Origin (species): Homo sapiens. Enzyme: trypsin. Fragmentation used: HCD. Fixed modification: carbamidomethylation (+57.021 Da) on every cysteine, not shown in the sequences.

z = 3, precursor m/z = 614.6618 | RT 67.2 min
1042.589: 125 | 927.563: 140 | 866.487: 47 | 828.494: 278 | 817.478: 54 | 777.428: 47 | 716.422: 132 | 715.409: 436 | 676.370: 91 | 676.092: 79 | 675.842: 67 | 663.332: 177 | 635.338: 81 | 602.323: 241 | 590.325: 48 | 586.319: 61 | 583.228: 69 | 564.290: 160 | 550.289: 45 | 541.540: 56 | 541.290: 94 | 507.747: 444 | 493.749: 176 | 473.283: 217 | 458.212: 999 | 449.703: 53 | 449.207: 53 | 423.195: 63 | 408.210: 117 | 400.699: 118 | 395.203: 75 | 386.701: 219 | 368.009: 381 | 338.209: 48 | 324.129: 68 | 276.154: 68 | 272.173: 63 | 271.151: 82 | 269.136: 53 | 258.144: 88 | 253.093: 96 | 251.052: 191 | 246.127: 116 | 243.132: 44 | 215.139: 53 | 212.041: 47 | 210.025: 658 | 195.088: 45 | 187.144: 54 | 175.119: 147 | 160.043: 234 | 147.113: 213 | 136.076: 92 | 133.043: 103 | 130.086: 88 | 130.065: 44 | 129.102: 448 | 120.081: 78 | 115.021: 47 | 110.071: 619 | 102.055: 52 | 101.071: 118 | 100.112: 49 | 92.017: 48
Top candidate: GGRHPSAHDVILEGAGLR
How sure: 99%
Other possibilities: none close
PTMs: none
Theoretical neutral mass: 1840.9656 Da
Mass error: -1.1 ppm
Explained intensity: 51%
Protein: Laminin subunit gamma-2 (LAMC2, Q13753)
Location: 278-295
Peak identities: 458.212: b9++, 110.071: immonium H, 507.747: b10++, 715.409: y7, 828.494: y8, 602.323: y6, 473.283: y5, 663.332: b7, 564.290: b11++, 175.119: y1, 927.563: y9, 1042.589: y10, 400.699: b8++, 408.210: b4, 253.093: int. HD, 271.151: b3, 635.338: a7, 324.129: int. AHD, 449.703: b9-NH3++, 215.139: int. LE-CO, 449.207: b9-H2O++, 102.055: immonium E, 590.325: y11++, 243.132: int. LE